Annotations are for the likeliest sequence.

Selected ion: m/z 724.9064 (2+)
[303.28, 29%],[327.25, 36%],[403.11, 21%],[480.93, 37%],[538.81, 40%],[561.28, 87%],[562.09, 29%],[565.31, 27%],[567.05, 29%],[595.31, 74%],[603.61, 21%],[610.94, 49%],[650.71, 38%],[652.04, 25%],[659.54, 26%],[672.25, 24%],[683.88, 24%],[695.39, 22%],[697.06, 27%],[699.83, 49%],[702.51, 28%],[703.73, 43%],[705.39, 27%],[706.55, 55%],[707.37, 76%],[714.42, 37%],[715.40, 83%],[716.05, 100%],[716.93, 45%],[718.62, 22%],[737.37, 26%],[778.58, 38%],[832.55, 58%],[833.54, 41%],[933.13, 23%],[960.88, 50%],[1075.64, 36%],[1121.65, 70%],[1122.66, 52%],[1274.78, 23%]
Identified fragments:
303.28  y2
480.93  y8++
595.31  y10++
716.05  precursor-H2O++
718.62  y6
832.55  y7
960.88  y8
1075.64  y9
1274.78  b11
Proposed sequence: FLIDKNGC[Carbamidomethyl]VVKR [99%]
Matched intensity: 26%
Bonds covered: 7 of 11
Protein match: Phospholipid hydroperoxide glutathione peroxidase GPX4 (Gpx4, O70325)
Location: 168-179
Measured neutral mass: 1447.798 Da
Residues the ladder does not order: F1-L2, G7-V10

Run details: Sampled organism(s): Mus musculus. The mass spectrometer was LTQ Orbitrap Elite. Expect fragment mass errors of up to 0.5 m/z.